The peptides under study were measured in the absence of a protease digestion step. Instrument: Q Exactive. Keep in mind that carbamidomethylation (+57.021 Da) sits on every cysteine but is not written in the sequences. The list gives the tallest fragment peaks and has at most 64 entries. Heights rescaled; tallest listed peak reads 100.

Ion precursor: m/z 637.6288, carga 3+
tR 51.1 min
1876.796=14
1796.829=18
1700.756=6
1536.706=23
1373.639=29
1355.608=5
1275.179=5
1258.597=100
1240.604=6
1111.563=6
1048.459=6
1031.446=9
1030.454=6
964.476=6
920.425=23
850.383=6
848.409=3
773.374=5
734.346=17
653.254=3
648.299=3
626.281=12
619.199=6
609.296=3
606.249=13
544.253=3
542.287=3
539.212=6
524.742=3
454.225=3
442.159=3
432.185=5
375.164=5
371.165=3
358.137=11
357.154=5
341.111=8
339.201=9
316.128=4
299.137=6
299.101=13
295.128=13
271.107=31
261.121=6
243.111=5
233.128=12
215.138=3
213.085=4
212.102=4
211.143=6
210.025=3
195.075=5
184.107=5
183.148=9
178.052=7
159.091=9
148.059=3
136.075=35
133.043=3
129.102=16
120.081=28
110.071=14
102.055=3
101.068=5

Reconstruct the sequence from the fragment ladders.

The 3+ precursor ion, m/z 637.6288, has neutral mass 1909.865 Da.

y ladder as read from the C-terminus, with water plus a proton (19.018) as the base:
y1 148.059: +129.041 = E
y2 295.128: +147.069 = F
y3 432.185: +137.057 = H
y5 606.249: +174.064 = possibly S + S
y6 734.346: +128.097 = K
y7 920.425: +186.079 = W
y? 1373.639: +453.214 = unidentified residues
y? 1536.706: +163.067 = Y
y? 1796.829: +260.123 = a gap consistent with L/I + M(+15.99), or P + Y
Last y -> MH+ (whole peptide): 114.04 = N

b ladder, read from the N-terminal end, beginning with a proton (1.007):
b2 212.102: +211.095 = a gap consistent with N + P
b3 375.164: +163.062 = Y
b5 653.254: +278.090 = a gap consistent with D + Y, or F + M, or M + M(+15.99)

Given the precursor mass, the b ion at 212.102 and the y ion at 1796.829 break bonds that are 97.05 apart: P
Given the precursor mass, the b ion at 653.254 and the y ion at 1373.639 break bonds that are 115.01 apart: D
Given the precursor mass, the b ion at 653.254 and the y ion at 920.425 break bonds that are 338.20 apart: unidentified residues

Reading, N- to C-terminus: NPYYD[338.20 Da]WK[174.064 Da]HFE (unresolved stretches are given as masses).

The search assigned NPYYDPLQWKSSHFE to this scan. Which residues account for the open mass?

338.20 = PLQ (calculated 338.195)
174.064 = SS (calculated 174.064)
Its calculated mass is 1909.864 Da, and the precursor gives 1909.865.

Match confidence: 0.99
Matched peaks: y10 1258.60, imm Y 136.08, y11 1373.64, imm F 120.08, y12 1536.71, y7 920.43, y14 1796.83, y6 734.35, imm H 110.07, y5 606.25, y2 295.13, internal-PY-CO 233.13, b3-NH3 358.14, internal-PLQ 339.20, imm W 159.09, internal-PL-CO 183.15, y8-NH3 1031.45, internal-PY 261.12, internal-PL 211.14, y8-H2O 1030.45, internal-PYYD 539.21, y13++ 850.38, y10-H2O 1240.60, a2 184.11, b3-H2O 357.15, b2-NH3 195.08, b3 375.16, y3 432.19, b2 212.10, internal-DP 213.09, imm E 102.06, y1 148.06, y8++ 524.74, b5 653.25, internal-YYD 442.16, internal-DPLQ 454.23